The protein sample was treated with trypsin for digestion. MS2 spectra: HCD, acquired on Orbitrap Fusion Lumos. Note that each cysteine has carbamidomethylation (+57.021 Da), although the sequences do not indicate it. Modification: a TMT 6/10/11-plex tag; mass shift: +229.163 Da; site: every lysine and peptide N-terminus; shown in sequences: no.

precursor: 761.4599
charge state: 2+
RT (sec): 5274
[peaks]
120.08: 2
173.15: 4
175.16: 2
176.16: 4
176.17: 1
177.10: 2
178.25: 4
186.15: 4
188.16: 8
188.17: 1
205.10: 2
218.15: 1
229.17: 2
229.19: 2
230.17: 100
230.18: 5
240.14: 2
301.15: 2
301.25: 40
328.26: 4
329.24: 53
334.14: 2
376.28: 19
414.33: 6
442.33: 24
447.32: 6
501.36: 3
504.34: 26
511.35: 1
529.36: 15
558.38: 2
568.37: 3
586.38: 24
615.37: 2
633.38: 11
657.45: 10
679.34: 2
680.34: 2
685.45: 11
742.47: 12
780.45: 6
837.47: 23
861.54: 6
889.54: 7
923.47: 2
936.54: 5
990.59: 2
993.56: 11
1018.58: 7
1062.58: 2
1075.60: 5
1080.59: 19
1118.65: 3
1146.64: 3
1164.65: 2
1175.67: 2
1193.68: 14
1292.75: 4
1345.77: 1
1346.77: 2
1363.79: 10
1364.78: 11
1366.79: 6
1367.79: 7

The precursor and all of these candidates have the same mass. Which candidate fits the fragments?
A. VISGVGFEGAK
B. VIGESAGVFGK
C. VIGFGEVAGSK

Which one? A, VISGVGFEGAK.

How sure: near certain, 99%
Matched peaks: 120.08 -> immonium F, 177.10 -> GF-28 internal, 205.10 -> GF internal, 230.17 -> whole tag, 301.15 -> SGVG internal, 301.25 -> a1, 329.24 -> b1, 334.14 -> GFE internal, 376.28 -> y1, 414.33 -> a2, 442.33 -> b2, 447.32 -> y2, 501.36 -> a3, 504.34 -> y3, 511.35 -> b3-18, 529.36 -> b3, 558.38 -> a4, 568.37 -> b4-18, 586.38 -> b4, 615.37 -> y4-18, 633.38 -> y4, 657.45 -> a5, 685.45 -> b5, 742.47 -> b6, 780.45 -> y5, 837.47 -> y6, 861.54 -> a7, 889.54 -> b7, 936.54 -> y7, 990.59 -> a8, 993.56 -> y8, 1018.58 -> b8, 1062.58 -> y9-18, 1075.60 -> b9, 1080.59 -> y9, 1118.65 -> a10, 1146.64 -> b10, 1175.67 -> y10-18, 1193.68 -> y10